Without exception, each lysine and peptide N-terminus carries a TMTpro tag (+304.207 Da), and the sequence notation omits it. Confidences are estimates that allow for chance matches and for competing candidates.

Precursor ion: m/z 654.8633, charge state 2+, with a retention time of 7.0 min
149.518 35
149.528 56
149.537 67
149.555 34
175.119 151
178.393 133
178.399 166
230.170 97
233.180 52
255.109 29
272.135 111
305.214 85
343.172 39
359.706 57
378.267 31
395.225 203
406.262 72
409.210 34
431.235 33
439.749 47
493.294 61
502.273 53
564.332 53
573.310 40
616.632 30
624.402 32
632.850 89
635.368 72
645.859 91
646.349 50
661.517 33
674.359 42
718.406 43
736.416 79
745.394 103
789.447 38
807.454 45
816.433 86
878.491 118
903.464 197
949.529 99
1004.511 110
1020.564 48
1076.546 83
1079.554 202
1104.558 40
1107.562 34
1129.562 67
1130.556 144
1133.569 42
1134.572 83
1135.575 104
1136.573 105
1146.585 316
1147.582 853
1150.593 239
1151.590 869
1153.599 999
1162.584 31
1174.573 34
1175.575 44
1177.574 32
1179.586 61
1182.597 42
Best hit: TSAATAAAANR [almost certain, 99%]
Mods: only the fixed ones
Molecular formula: C47[13C]7H94N16[15N]2O19
Precursor error: +0.2 ppm
Backbone bonds with an ion: 10 of 10
Source protein: Probable oxidoreductase AIM17 (AIM17, P23180)
Position in protein: 24-34
Organism: Saccharomyces cerevisiae
Marked peaks:
- 903.46: y10
- 175.12: y1
- 878.49: b7
- 272.14: y2-17
- 745.39: y8
- 949.53: b8
- 645.86: prec-18^2
- 816.43: y9
- 305.21: intact tag
- 736.42: b5
- 635.37: b4
- 406.26: b1
- 493.29: b2
- 564.33: b3
- 502.27: y5
- 646.35: prec-17^2
- 1020.56: b9
- 807.45: b6
- 718.41: b5-18
- 674.36: y7
- 573.31: y6
- 343.17: y3-17
- 789.45: b6-18
- 431.24: y4
- 378.27: a1

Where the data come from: Sampled organism(s): Saccharomyces cerevisiae. Sample details: strain: W303; material: cells; genotype: wild type; medium: YEPD (yeast extract, peptone, glucose); method: TMT isobaric labelling. Protease: trypsin. Ion dissociation was performed by HCD.